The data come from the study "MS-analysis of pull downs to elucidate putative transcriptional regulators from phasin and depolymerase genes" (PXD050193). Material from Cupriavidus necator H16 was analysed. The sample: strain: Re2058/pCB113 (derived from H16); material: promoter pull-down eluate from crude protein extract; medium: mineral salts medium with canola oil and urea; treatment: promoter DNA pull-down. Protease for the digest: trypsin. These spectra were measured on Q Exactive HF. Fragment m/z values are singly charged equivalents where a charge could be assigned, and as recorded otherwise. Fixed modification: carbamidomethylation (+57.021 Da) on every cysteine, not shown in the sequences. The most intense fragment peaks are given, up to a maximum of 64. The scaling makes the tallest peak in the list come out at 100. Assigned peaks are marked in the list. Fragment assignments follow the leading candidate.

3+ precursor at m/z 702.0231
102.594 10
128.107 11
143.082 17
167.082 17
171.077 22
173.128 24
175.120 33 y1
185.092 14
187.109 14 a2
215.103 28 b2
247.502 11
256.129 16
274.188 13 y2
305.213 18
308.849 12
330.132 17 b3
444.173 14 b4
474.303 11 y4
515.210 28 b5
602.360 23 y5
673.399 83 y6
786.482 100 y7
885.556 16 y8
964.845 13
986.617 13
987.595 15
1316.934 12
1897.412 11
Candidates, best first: {"(+26.02)-TSDNAGDGTTTATVLAQSIVR": "85%", "anything else": "15%"}
Precursor mass error: +1.5 ppm | Share of listed intensity explained: 62% | Backbone bonds with an ion: 11 of 20 | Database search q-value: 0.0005 | Taxon: Cupriavidus necator | Precursor neutral mass: 2103.047 Da | Stretches of unproven order: T1-S2, G6-T13, S18-I19